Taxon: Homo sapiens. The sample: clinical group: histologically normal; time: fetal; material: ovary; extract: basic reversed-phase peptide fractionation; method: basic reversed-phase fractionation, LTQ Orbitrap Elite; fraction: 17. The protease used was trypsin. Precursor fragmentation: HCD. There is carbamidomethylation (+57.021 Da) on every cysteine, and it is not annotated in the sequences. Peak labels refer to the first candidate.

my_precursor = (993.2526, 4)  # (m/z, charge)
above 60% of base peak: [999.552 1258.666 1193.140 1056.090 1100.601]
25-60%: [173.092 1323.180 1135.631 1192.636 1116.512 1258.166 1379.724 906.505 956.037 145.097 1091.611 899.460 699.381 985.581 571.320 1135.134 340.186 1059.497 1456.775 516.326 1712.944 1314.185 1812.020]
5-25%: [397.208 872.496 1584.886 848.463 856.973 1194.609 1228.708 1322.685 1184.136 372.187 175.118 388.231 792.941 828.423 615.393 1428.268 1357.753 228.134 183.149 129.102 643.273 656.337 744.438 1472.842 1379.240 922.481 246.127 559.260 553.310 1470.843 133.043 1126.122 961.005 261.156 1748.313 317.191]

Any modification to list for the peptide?
No, none to report.

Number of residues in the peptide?
The peptide is 37 residues long.

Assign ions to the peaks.
y1: 175.118
y3: 317.191
y4: 388.231
y5: 516.326
y6: 615.393
y7: 744.438
y8: 872.496
y9: 985.581
y10: 1100.601
y11: 1228.708
y12: 1357.753
y13: 1470.843
y14: 1584.886
y14^2: 792.941
y15: 1712.944
y15^2: 856.973
y16: 1812.020
y16^2: 906.505
y17^2: 956.037
y18^2: 999.552
y19^2: 1056.090
y20^2: 1091.611
y21^2: 1135.134
y22^2: 1192.636
y23^2: 1258.166
y24^2: 1322.685
y25^2: 1379.240
b2: 173.092
b4: 372.187
b6: 571.320
b7: 699.381
b8: 828.423
b9: 899.460
b10: 1059.497
b11: 1116.512
y15-NH3^2: 848.463
y21-H2O^2: 1126.122
y22-NH3^2: 1184.136
y24-NH3^2: 1314.185
b6-H2O: 553.310
a2: 145.097
int. VQ: 228.134
int. PLE: 340.186
int. GPLE: 397.208
immonium C(cam): 133.043
y21^2 13C: 1135.631
y22^2 13C: 1193.140
y23^2 13C: 1258.666
y24^2 13C: 1323.180

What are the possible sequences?
1) TAAQKAQEACGPLEMDSALSVVQNLEKDLQEVKAAAR, near certain, 99%

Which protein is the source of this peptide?
Talin-1 (TLN1, Q9Y490), residues 1036 to 1072.